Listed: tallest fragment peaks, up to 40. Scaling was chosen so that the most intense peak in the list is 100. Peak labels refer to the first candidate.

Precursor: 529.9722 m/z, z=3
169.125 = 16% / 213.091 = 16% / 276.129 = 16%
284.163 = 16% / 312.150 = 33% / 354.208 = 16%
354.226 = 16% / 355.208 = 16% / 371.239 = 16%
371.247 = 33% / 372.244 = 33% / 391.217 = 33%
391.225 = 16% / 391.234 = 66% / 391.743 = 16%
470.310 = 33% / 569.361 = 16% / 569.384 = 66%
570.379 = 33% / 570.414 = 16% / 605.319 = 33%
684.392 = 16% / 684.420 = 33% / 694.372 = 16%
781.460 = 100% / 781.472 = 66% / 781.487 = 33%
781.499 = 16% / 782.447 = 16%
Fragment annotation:
- 371.239: y3 +PVR
- 470.310: y4 +V
- 569.384: y5 +V
- 684.392: y6 +D
- 781.460: y7 +P
- 391.234: y7^2+
- 354.208: y3-NH3
Peptide matches: {"IASFFAGIPDVVPVR": "very likely, 90%"}
Modified residues: none; Chemical formula: C76H118N18O19; Error: +8.0 ppm; Protein match: acetyl-CoA C-acyltransferase (CHLRE_17g723650v5, A8J6J6); Position in protein: 115-129; Observed mass: 1586.895 Da

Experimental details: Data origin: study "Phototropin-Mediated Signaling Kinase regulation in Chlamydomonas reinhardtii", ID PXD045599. Species: Chlamydomonas reinhardtii. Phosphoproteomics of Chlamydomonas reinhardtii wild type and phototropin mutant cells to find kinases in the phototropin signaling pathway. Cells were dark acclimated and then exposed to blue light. The digestion used trypsin. The peptides were measured on TripleTOF 5600.